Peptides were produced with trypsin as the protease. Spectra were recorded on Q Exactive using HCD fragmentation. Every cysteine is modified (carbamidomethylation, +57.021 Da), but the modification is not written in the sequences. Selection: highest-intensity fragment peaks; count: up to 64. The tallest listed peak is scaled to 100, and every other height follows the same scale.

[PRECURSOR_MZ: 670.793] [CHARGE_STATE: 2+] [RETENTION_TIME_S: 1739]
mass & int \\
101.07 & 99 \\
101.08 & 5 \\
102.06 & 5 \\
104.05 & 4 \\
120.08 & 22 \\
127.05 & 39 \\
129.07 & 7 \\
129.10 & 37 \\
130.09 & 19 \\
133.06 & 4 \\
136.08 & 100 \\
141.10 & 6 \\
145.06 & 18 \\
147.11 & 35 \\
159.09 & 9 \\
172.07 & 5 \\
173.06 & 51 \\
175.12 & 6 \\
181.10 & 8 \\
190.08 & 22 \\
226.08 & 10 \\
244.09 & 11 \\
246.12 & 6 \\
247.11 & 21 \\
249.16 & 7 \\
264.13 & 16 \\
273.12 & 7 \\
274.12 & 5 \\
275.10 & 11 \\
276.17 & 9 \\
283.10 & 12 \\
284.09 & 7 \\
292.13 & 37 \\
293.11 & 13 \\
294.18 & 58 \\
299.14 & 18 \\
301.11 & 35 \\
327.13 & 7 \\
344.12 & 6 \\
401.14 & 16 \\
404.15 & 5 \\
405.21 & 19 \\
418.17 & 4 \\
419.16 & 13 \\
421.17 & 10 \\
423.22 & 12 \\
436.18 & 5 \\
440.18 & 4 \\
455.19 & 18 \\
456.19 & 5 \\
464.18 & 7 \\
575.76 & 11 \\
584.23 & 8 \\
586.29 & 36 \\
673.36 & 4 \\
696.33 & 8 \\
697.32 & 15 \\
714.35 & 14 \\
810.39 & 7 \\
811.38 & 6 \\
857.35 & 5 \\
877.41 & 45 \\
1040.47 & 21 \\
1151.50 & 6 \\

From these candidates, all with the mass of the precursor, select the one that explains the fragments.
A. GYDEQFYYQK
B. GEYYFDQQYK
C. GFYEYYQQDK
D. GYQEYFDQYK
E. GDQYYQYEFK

E (GDQYYQYEFK).

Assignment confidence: 99%
Identified fragments: [(136.08, "immonium Y"), (101.07, "immonium Q"), (294.18, "y2"), (173.06, "b2"), (877.41, "y6"), (292.13, "int. QY"), (129.10, "y1-H2O"), (586.29, "y4"), (147.11, "y1"), (301.11, "b3"), (120.08, "immonium F"), (1040.47, "y7"), (130.09, "y1-NH3"), (405.21, "y3-H2O"), (455.19, "int. QYY"), (299.14, "int. YY-CO"), (145.06, "a2"), (264.13, "int. QY-CO"), (697.32, "y5-NH3"), (714.35, "y5"), (423.22, "y3"), (283.10, "b3-H2O"), (575.76, "y8-H2O++"), (244.09, "int. DQ"), (421.17, "int. QYE"), (276.17, "y2-H2O"), (584.23, "int. YQYE"), (696.33, "y5-H2O"), (284.09, "b3-NH3"), (464.18, "b4"), (327.13, "int. YY"), (273.12, "a3"), (1151.50, "y8-NH3"), (102.06, "immonium E"), (436.18, "a4"), (440.18, "int. YEF")]